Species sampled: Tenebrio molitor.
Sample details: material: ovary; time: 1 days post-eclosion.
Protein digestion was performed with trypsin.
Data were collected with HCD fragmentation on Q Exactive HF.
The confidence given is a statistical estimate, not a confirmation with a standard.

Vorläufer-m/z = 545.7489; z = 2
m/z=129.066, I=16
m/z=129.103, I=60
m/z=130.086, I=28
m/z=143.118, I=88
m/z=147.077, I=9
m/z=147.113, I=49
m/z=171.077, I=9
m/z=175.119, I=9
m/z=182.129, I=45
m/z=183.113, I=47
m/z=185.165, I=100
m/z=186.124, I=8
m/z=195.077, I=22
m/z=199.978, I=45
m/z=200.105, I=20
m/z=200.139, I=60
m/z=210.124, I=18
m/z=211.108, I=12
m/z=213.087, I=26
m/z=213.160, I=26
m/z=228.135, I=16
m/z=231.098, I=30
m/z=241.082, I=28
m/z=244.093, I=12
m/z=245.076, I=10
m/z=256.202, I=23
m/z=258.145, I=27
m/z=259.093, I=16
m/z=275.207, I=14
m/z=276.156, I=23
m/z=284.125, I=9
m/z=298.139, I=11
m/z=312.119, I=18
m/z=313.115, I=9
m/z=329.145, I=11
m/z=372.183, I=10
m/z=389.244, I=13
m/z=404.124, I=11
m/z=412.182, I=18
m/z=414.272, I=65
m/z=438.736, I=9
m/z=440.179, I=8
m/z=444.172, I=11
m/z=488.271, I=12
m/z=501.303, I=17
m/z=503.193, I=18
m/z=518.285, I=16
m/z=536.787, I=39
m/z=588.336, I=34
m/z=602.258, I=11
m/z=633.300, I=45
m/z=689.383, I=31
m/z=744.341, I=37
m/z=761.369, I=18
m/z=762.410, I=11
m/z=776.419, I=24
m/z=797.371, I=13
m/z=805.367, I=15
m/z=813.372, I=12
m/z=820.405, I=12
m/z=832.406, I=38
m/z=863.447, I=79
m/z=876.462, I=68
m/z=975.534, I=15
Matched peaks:
147.113 → y1 +K
276.156 → y2 +E
389.244 → y3 +I
518.285 → y4 +E
761.369 → y6 +QD
832.406 → y7 +A
259.093 → b2 +EE
129.103 → y1-H2O
130.086 → y1-NH3
258.145 → y2-H2O
744.341 → y6-NH3
372.183 → y6-H2O++
241.082 → b2-H2O
312.119 → b3-H2O
440.179 → b4-H2O
231.098 → a2
329.145 → internal EAQ
444.172 → internal EAQD
Leading candidate: EEAQDEIEK
P(correct): 99%
Other contenders: none in contention
Chemical formula: C44H71N11O21
Theoretical neutral mass: 1089.4826 Da
Precursor mass error: +0.6 ppm
Bonds covered: 6 of 8
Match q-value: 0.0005
Measured neutral mass: 1089.483 Da
Residues whose order the peaks leave open: Q4-D5
Probably co-isolated: QVSSTSSPGLK, charge 2, m/z 545.79; its peaks: b2 228.135, y4 414.272, y5 501.303, y6 588.336, y7 689.383, y8 776.419, y9 863.447